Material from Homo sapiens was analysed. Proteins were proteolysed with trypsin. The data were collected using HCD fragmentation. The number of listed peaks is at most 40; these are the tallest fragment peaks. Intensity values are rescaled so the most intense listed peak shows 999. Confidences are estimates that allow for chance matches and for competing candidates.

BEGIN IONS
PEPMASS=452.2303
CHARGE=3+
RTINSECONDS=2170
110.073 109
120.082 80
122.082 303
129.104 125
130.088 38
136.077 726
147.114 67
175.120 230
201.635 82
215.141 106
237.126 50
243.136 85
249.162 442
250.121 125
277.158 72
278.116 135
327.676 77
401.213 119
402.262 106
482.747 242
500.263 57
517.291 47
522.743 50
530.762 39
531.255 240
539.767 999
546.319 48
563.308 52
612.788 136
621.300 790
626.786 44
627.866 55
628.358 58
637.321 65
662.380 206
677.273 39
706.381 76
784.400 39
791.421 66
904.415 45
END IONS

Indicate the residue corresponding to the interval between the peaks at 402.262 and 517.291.
Between the peaks lies a gap of 115.029, matching aspartate (D), for which the residue mass is 115.027.

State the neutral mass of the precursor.
The neutral mass is 1353.669 Da, from (m/z − 1.00728) × 3.

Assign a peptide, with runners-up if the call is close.
LYNYFHDARR
Reliability: 0.99
Not ruled out: none in contention

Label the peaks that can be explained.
[(110.073, "Imm-H"), (120.082, "Imm-F"), (136.077, "Imm-Y"), (175.120, "y1"), (201.635, "y3²⁺"), (249.162, "a2"), (250.121, "YN-CO internal"), (277.158, "b2"), (278.116, "YN internal"), (327.676, "y5²⁺"), (401.213, "y6²⁺"), (402.262, "y3"), (482.747, "y7²⁺"), (500.263, "y4-NH3"), (517.291, "y4"), (530.762, "y8-H2O²⁺"), (531.255, "y8-NH3²⁺"), (539.767, "y8²⁺"), (612.788, "y9-NH3²⁺"), (621.300, "y9²⁺"), (637.321, "y5-NH3"), (784.400, "y6-NH3")]

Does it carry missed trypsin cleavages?
1 skipped, after R9.

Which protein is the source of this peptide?
Aurora kinase C (AURKC, Q9UQB9), residues 106 to 115.

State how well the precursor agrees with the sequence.
The error is +8.3 ppm relative to the theoretical m/z of 452.2265.